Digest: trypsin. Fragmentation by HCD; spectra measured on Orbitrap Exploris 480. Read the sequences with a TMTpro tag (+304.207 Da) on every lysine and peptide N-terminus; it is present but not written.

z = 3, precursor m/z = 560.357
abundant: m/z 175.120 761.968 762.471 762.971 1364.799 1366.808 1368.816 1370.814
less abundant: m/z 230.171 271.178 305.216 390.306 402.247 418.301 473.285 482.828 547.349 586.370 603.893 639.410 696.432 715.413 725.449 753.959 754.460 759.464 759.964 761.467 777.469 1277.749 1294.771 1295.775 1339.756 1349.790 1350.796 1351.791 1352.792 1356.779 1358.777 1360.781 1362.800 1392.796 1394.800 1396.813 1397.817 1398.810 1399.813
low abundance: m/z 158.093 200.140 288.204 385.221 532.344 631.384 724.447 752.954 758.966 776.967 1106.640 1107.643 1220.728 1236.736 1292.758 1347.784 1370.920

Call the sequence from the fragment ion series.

The uncharged mass of the precursor at m/z 560.357 (3+) is 1678.049 Da.

For the y series, read from the C-terminus and start from water plus a proton (19.018):
y1 175.120: +156.102 = R
y2 288.204: +113.084 = L/I
y3 402.247: +114.043 = N
y4 473.285: +71.038 = A
y5 586.370: +113.085 = L/I
y6 715.413: +129.043 = E
Taking the last y ion from MH+ leaves 963.64 = unidentified residues

b series, N-terminal residue first, counted from a proton (1.007):
b1 418.301: +417.294 = L/I with the terminal +304.21
b2 532.344: +114.043 = N

Across the two ladders, b 532.344 to the complement of y 715.413: 432.31 = K(+304.21)

Peptide matched to the spectrum: INKELANIR, computed mass 1678.039 Da. The masses do not tell L from I, so that choice is not read from the ladders.

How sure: high
Annotated peaks:
158.093	y1-17
175.120	y1
271.178	y2-17
288.204	y2
305.216	intact tag
385.221	y3-17
390.306	a1
402.247	y3
418.301	b1
473.285	y4
482.828	b3^2
532.344	b2
547.349	b4^2
586.370	y5
603.893	b5^2
631.384	y8^2
639.410	b6^2
696.432	b7^2
715.413	y6